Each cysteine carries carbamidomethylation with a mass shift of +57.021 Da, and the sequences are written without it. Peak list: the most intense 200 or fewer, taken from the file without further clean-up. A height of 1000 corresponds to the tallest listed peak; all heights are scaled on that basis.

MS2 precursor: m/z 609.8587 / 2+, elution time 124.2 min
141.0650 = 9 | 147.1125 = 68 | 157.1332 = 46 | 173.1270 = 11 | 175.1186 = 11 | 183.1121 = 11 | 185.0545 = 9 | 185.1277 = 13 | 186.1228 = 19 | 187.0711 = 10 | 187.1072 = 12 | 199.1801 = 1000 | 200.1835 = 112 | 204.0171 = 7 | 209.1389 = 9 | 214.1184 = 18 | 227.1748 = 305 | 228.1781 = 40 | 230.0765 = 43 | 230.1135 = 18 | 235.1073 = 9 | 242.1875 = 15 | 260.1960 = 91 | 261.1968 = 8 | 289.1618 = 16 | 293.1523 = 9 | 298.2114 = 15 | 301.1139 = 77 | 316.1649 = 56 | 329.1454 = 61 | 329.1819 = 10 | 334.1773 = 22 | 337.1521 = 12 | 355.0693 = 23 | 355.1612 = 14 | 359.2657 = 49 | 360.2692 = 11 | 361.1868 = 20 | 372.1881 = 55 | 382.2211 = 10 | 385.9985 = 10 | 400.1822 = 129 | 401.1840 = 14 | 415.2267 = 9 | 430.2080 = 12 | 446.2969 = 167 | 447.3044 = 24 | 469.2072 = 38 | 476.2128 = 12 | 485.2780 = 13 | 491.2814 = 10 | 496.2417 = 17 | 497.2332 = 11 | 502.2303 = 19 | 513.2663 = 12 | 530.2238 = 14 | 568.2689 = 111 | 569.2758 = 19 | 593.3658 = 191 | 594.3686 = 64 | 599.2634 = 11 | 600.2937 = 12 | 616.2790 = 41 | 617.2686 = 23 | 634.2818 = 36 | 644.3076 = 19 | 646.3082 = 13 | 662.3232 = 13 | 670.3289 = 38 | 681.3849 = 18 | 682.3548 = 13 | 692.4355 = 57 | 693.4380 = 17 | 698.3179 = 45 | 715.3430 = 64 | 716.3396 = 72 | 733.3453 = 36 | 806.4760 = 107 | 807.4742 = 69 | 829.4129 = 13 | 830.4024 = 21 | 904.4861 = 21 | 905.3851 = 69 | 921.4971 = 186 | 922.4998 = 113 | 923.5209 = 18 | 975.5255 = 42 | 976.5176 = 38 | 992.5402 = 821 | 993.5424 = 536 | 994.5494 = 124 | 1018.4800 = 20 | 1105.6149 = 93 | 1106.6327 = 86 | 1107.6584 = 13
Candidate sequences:
1) IIADNVFSVLK, probability 0.99
Modifications: none
Theoretical neutral mass: 1217.7020 Da
Precursor mass error: +0.7 ppm
Intensity explained: 79%
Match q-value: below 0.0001
Protein's organism: Bdellovibrio bacteriovorus
Peak labels:
y1: 147.1125
internal-IA-28: 157.1332
internal-IA: 185.1277
internal-NV-28: 186.1228
internal-AD: 187.0711
internal-SV: 187.1072
a2: 199.1801
a2+i: 200.1835
internal-NV: 214.1184
b2: 227.1748
b2+i: 228.1781
internal-DN: 230.0765
internal-FS: 235.1073
y2-18: 242.1875
y2: 260.1960
y2+i: 261.1968
b3: 298.2114
internal-ADN: 301.1139
internal-VFS-18: 316.1649
internal-DNV: 329.1454
internal-VFS: 334.1773
y3: 359.2657
y3+i: 360.2692
internal-NVF: 361.1868
internal-ADNV: 400.1822
internal-ADNV+i: 401.1840
y4: 446.2969
y4+i: 447.3044
internal-DNVF: 476.2128
y5: 593.3658
y5+i: 594.3686
y6: 692.4355
y6+i: 693.4380
y7: 806.4760
y7+i: 807.4742
y8-17: 904.4861
y8: 921.4971
y8+i: 922.4998
y9: 992.5402
y9+i: 993.5424
y9+2i: 994.5494
y10: 1105.6149

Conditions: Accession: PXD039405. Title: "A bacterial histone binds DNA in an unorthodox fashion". The enzyme used for digestion was trypsin. The technique used to fragment the peptides was HCD.